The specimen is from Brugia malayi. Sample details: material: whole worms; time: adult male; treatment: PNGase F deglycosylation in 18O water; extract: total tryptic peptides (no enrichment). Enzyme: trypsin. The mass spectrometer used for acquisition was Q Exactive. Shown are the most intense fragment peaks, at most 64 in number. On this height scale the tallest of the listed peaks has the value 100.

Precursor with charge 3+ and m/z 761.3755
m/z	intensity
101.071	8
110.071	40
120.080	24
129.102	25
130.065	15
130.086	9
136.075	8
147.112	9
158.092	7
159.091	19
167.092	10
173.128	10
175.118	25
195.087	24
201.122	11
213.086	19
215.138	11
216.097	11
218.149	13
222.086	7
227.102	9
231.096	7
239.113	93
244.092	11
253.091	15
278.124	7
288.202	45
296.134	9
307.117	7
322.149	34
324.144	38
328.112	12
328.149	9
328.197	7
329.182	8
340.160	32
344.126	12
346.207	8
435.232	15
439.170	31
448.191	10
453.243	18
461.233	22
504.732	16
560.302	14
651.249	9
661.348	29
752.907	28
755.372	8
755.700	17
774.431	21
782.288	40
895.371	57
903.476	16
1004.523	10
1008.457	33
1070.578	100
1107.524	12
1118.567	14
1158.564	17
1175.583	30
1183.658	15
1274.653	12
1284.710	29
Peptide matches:
1) WHDPDMIIVGNTELTVDQAK (prob. 99%)
Modified residues: none
Elemental formula: C100H156N26O33S
Precursor error: -0.1 ppm
Matched intensity: 55%
Bond coverage: 17 of 19
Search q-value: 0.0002
Organism: Brugia malayi
Measured neutral mass: 2281.105 Da
Explained peaks: Imm-Q = 101.07, Imm-H = 110.07, y1-18 = 129.10, y1-17 = 130.09, y1 = 147.11, Imm-W = 159.09, y2-17 = 201.12, internal DP = 213.09, internal LT = 215.14, internal NT = 216.10, y2 = 218.15, internal TE = 231.10, internal DQ = 244.09, internal HD = 253.09, b2 = 324.14, internal DPD = 328.11, y3-18 = 328.20, y3-17 = 329.18, internal PDM = 344.13, y3 = 346.21, b3 = 439.17, b7^2 = 448.19, y4 = 461.23, b8^2 = 504.73, y5 = 560.30, b5 = 651.25, y6 = 661.35, precursor-18^3 = 755.37, precursor-17^3 = 755.70, y7 = 774.43, b6 = 782.29, b7 = 895.37, y8 = 903.48, y9 = 1004.52, b8 = 1008.46, b9 = 1107.52, y10 = 1118.57, y11-17 = 1158.56, y11 = 1175.58, y12 = 1274.65